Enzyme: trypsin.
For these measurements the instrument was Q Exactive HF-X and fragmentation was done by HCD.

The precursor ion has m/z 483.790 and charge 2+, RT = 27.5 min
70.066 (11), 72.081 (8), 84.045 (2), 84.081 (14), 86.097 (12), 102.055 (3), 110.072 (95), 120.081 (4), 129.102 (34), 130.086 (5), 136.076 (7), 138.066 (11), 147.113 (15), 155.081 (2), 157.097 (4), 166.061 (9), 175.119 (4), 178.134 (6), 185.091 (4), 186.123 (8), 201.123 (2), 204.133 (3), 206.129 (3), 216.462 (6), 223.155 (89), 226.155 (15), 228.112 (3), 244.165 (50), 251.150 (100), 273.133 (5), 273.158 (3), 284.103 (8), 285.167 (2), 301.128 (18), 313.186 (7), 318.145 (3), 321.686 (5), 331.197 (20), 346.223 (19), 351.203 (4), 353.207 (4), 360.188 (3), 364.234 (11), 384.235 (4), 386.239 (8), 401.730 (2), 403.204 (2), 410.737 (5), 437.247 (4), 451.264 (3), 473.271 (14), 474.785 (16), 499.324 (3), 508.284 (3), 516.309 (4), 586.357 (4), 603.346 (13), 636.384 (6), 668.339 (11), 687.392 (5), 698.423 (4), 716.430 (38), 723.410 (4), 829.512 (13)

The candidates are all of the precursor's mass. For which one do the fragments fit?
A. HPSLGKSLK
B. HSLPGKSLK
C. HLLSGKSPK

C, sequence HLLSGKSPK. Matches (b and y ions) = 3 for A, 3 for B and 14 for C.

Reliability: 99%
Fragment matches: 251.150 [b2+], 110.072 [imm H], 223.155 [a2+], 244.165 [y2+], 716.430 [y7+], 129.102 [y1-H2O+], 331.197 [y3+], 346.223 [b3-H2O+], 474.785 [precursor-H2O++], 147.113 [y1+], 226.155 [y2-H2O+], 84.081 [imm K-NH3], 603.346 [y6+], 829.512 [y8+], 86.097 [imm L/I], 364.234 [b3+], 70.066 [imm P], 186.123 [int GK], 386.239 [int LSGK], 313.186 [y3-H2O+], 636.384 [b6+], 410.737 [b8++], 130.086 [y1-NH3+], 516.309 [y5+], 723.410 [b7+], 185.091 [int SP], 353.207 [b7-H2O++], 698.423 [y7-H2O+], 157.097 [int SP-CO], 451.264 [b4+], 273.158 [int SGK], 360.188 [int SGKS], 508.284 [b5+], 201.123 [int LS], 401.730 [b8-H2O++]